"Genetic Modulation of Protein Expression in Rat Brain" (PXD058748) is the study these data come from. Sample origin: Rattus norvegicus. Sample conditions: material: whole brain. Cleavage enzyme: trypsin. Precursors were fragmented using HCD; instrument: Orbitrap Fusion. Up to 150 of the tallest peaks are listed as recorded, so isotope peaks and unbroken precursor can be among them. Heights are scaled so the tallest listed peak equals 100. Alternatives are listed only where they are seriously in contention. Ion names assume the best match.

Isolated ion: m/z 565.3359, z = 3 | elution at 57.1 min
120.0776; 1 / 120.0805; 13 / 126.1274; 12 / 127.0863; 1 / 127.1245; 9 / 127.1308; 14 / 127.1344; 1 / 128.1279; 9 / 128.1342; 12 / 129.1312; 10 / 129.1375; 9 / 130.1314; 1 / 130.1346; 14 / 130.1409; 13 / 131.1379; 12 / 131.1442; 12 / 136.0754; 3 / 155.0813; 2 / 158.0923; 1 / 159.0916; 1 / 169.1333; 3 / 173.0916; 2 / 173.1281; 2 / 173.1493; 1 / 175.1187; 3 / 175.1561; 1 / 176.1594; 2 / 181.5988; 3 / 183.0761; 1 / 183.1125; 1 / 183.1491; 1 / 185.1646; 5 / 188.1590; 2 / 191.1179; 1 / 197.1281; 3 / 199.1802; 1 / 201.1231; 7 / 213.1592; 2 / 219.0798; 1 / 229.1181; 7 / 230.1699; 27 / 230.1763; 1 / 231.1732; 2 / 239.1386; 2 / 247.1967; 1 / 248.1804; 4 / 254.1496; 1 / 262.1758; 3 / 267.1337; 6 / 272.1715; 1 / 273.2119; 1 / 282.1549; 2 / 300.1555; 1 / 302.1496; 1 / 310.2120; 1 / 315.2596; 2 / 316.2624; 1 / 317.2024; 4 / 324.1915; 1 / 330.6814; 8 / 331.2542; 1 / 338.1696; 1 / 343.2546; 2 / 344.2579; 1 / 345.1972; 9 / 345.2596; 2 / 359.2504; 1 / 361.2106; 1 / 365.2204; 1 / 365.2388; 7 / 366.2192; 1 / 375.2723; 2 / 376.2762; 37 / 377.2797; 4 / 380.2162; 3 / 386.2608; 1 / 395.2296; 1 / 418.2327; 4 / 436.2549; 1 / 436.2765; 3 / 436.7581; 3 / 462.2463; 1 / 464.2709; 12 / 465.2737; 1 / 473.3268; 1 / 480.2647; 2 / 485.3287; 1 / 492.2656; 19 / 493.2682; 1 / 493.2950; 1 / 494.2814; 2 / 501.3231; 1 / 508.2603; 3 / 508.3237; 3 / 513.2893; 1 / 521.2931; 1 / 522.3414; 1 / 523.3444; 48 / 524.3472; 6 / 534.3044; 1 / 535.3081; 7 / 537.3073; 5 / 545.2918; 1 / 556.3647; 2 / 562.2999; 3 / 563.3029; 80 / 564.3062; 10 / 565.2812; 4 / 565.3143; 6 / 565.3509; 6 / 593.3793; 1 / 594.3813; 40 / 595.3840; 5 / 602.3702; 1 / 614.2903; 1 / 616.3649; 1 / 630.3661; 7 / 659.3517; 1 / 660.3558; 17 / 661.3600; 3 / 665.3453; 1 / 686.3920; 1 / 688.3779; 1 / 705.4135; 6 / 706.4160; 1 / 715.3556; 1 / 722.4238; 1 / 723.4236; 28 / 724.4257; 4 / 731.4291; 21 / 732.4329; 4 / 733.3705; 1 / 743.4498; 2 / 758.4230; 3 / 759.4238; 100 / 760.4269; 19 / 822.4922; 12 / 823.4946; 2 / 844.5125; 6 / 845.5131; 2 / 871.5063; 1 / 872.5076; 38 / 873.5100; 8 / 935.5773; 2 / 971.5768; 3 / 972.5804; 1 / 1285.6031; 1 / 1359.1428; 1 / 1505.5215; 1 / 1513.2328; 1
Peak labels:
- 376.2762: y1 +K[TMT6plex]
- 523.3444: y2 +F
- 262.1758: y2++
- 594.3813: y3 +A
- 723.4236: y4 +E
- 822.4922: y5 +V
- 935.5773: y6 +I
- 345.1972: b1 +[TMT6plex]-D
- 492.2656: b2 +F
- 563.3029: b3 +A
- 660.3558: b4 +P
- 759.4238: b5 +V
- 872.5076: b6 +I
- 971.5768: b7 +V
- 359.2504: y1-NH3
- 705.4135: y4-H2O
- 545.2918: b3-H2O
- 317.2024: a1
- 464.2709: a2
- 535.3081: a3
- 731.4291: a5
- 844.5125: a6
- 169.1333: int PV-CO
- 185.1646: int VI-CO
- 197.1281: int PV
- 201.1231: int VE-CO
- 213.1592: int VI
- 229.1181: int VE
- 300.1555: int VEA
- 310.2120: int PVI
- 120.0805: imm F
- 230.1699: tag ion
- 126.1274: reporter
- 127.1245: reporter
- 127.1308: reporter
- 127.1344: reporter
- 128.1279: reporter
- 128.1342: reporter
- 129.1312: reporter
- 129.1375: reporter
- 130.1314: reporter
- 130.1346: reporter
- 130.1409: reporter
- 131.1379: reporter
- 131.1442: reporter
- 231.1732: tag ion isotope
- 377.2797: y1 isotope
- 465.2737: a2 isotope
- 493.2682: b2 isotope
- 524.3472: y2 isotope
- 564.3062: b3 isotope
- 565.3143: b3 2nd isotope
- 595.3840: y3 isotope
- 661.3600: b4 isotope
- 706.4160: y4-H2O isotope
- 724.4257: y4 isotope
- 732.4329: a5 isotope
- 760.4269: b5 isotope
- 823.4946: y5 isotope
- 845.5131: a6 isotope
- 873.5100: b6 isotope
- 972.5804: b7 isotope
Shortlist:
1. [TMT6plex]-DFAPVIVEAFK[TMT6plex] (99%)
Calculated monoisotopic mass: 1692.9856 Da | Mass error: +0.1 ppm | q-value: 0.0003 | From protein: Regulation of nuclear pre-mRNA domain-containing protein 1A (RGD1307374_predicted, A6J2K6) | Protein positions: 185-195 | Organism: Rattus norvegicus | Precursor neutral mass: 1692.986 Da